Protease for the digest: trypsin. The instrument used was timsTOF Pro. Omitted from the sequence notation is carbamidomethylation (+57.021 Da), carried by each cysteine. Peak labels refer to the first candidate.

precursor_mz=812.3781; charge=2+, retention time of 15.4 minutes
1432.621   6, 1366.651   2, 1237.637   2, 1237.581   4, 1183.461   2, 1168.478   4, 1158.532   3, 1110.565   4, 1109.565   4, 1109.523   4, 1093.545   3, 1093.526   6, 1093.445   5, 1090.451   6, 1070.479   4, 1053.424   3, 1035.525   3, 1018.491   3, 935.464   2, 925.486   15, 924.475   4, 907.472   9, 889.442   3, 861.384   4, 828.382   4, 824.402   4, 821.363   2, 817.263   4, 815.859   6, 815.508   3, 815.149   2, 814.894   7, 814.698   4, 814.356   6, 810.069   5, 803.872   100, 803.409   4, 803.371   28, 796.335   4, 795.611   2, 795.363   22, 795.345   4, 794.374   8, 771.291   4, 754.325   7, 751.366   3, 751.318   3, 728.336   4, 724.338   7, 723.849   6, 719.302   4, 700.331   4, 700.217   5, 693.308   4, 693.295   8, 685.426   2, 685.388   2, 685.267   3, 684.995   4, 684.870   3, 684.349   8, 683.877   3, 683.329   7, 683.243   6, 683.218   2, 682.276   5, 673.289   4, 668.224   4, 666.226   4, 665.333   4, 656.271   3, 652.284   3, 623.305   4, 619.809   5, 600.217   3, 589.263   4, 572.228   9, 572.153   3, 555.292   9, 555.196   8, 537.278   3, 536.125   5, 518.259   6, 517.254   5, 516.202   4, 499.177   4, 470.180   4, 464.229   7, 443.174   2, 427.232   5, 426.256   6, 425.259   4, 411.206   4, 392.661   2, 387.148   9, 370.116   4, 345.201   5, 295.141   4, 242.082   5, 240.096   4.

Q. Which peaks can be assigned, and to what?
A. 425.259: y3; 924.475: y7; 1109.565: y9; 555.292: y9++; 1237.637: y10; 1366.651: y11; 387.148: b3; 572.228: b5; 1070.479: b9; 537.278: y4-NH3; 665.333: y5-H2O; 794.374: y6-NH3; 907.472: y7-NH3; 1035.525: y8-NH3; 518.259: y8-NH3++; 240.096: b2-H2O; 370.116: b3-NH3; 555.196: b5-NH3; 682.276: b6-H2O; 795.363: b7-H2O; 796.335: b7-NH3; 1053.424: b9-NH3; 1432.621: b12-NH3; 803.371: parent-H2O++; 803.872: parent-NH3++; 1110.565: y9 M+1

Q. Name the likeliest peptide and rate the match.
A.
- QEEQGQLQEELHR (almost certain, 99%)